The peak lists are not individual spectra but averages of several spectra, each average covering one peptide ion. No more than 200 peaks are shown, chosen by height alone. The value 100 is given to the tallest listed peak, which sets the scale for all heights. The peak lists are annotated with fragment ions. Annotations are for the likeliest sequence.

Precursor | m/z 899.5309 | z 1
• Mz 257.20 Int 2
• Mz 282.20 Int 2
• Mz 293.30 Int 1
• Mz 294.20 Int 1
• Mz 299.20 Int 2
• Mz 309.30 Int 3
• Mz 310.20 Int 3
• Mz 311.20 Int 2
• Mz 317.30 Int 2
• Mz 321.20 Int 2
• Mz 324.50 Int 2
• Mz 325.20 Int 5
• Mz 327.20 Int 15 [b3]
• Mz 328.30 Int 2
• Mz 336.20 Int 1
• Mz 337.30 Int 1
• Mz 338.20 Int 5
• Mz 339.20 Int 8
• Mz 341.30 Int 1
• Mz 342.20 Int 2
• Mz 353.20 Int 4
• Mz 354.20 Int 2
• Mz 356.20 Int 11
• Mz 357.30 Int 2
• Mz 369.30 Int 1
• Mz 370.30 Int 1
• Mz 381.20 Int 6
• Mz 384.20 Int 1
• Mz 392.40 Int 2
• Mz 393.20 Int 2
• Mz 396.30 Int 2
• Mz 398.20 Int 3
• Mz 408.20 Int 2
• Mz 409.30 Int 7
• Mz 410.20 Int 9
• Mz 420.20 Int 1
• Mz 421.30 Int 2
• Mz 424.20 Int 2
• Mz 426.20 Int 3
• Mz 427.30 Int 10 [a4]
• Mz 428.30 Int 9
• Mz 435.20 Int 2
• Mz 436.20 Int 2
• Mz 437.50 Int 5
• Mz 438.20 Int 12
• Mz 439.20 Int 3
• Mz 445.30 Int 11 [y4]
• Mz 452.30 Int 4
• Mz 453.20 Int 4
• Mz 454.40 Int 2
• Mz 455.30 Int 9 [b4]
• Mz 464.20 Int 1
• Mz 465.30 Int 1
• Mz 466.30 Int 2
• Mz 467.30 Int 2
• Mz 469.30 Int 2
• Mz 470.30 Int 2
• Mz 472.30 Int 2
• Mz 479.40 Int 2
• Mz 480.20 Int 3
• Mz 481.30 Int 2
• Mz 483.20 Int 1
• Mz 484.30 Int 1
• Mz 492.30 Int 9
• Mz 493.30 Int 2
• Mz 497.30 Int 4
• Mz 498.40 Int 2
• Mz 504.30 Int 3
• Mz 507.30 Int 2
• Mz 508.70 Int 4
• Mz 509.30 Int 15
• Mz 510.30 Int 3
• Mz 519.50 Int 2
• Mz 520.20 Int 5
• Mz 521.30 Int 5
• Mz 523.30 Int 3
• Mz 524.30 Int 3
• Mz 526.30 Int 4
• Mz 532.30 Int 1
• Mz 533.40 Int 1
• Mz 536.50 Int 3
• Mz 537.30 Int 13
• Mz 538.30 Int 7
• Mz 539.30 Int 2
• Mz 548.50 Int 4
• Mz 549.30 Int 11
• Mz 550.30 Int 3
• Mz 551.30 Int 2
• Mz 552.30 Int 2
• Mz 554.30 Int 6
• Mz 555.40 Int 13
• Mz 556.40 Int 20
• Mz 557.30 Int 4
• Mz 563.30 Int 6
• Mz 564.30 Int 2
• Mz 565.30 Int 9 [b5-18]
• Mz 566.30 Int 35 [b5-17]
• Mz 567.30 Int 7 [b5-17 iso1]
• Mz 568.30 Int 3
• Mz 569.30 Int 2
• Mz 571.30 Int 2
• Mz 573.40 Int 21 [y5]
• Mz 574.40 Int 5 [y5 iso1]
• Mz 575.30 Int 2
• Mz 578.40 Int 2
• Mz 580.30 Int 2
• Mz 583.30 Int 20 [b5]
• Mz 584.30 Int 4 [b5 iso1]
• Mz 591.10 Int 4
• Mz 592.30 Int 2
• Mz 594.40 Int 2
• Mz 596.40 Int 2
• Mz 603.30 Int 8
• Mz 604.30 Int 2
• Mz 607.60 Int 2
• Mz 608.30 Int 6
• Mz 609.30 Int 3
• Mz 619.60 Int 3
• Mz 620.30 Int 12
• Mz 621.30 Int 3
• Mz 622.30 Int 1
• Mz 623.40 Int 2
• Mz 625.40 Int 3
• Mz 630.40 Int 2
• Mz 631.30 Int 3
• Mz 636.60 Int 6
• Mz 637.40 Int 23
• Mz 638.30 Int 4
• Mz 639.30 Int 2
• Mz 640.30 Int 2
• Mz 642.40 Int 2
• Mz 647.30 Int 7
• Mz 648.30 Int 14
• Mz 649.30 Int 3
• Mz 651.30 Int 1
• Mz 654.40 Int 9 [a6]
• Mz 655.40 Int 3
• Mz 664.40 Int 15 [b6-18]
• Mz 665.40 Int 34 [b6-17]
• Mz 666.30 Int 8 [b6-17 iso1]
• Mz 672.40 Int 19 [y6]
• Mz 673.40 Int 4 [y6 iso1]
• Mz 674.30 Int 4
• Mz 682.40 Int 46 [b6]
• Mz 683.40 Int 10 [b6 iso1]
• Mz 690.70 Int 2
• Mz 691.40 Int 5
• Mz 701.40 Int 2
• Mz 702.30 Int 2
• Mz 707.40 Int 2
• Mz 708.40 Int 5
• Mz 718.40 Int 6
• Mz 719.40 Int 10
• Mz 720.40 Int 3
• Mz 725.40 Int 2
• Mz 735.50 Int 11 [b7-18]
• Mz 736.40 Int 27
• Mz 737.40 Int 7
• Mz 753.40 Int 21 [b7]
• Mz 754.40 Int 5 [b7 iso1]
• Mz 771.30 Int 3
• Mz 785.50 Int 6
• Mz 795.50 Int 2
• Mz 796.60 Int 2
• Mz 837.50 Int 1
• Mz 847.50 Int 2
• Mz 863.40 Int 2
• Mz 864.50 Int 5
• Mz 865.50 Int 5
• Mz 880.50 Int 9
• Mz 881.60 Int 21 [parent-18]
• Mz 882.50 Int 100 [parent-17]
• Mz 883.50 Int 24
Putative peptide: NLVQQVAK
Estimated probability: 0.99
Matched intensity: 42% | Species: Escherichia coli | Order not fixed by the main ion series: N1-L2

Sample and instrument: The specimen is from Escherichia coli. Fragmentation by CID. The fragment scans are low resolution (about ±0.5 m/z).